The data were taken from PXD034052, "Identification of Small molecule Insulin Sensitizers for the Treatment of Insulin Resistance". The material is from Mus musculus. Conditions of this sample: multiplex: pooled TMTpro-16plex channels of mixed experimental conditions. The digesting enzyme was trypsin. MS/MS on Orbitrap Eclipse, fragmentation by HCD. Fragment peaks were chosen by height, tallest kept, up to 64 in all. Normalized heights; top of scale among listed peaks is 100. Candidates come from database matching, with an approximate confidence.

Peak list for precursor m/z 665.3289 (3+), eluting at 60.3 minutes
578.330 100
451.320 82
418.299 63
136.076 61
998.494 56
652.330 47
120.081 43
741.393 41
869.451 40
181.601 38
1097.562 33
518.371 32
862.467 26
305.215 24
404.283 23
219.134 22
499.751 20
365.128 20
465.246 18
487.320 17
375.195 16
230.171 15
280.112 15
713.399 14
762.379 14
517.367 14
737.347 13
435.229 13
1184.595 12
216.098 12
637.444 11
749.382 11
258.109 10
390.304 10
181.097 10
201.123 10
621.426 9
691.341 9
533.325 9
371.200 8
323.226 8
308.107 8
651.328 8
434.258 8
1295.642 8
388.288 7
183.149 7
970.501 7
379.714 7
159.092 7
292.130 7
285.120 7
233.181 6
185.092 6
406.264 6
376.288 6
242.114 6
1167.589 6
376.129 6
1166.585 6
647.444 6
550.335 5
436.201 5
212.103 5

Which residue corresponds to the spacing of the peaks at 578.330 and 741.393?
The step is 163.063; tyrosine (Y) has residue mass 163.063 and matches it.

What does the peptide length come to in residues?
Peptide length = 14 residues.

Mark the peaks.
y2 (219.134), b1 (418.299), b2 (578.330), b3 (741.393), b4 (869.451), b5 (998.494), b6 (1097.562), b7 (1184.595), y2-H2O (201.123), b7-H2O (1166.585), a1 (390.304), a2 (550.335), a3 (713.399), a5 (970.501), int. SQ (216.098), int. QE (258.109), int. C[Carbamidomethyl]F-CO (280.112), int. YQ (292.130), int. C[Carbamidomethyl]F (308.107), int. C[Carbamidomethyl]FG (365.128), int. SQC[Carbamidomethyl] (376.129), immonium F (120.081), immonium Y (136.076), cleaved tag (305.215), b7-H2O iso1 (1167.589)

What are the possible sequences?
[TMTpro]-IC[Carbamidomethyl]YQEVSQC[Carbamidomethyl]FGVLS
Estimated probability: 99%

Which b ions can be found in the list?
b1, b2, b3, b4, b5, b6 and b7.

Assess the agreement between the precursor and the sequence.
Taking 665.3276 as the calculated m/z, the error equals +2.0 ppm.

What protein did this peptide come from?
DNA damage-binding protein 1 (Ddb1, Q3U1J4), residues 724 to 737.